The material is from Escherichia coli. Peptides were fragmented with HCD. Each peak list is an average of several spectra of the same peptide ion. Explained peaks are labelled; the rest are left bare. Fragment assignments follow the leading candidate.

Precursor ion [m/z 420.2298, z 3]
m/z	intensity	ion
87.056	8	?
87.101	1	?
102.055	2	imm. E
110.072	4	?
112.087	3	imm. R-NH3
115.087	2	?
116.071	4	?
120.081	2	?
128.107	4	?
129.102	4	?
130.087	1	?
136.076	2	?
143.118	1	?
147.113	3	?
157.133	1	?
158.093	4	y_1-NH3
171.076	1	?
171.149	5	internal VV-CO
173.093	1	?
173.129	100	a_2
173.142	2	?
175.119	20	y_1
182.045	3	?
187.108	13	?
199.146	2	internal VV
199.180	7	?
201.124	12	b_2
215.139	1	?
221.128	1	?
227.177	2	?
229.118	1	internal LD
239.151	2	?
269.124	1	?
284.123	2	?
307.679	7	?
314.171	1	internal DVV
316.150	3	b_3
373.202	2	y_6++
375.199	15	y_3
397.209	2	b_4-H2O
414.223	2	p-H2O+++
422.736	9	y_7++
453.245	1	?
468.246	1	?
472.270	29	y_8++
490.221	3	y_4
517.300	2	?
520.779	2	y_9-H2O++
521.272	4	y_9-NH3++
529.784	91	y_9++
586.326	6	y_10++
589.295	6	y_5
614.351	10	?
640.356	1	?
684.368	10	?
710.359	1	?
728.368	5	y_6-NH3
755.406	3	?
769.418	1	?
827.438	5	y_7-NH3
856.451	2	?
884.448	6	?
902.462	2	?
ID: SLDVVRVDAER
Est. probability: 0.99
PTMs: none; Formula: C52H91N17O19; Calculated mass: 1257.6677 Da; Explained intensity: 73%; Bonds covered: 9 of 10; Protein match: Large ribosomal subunit protein uL3 (rplC, P60438); Residues whose order the peaks leave open: A9-E10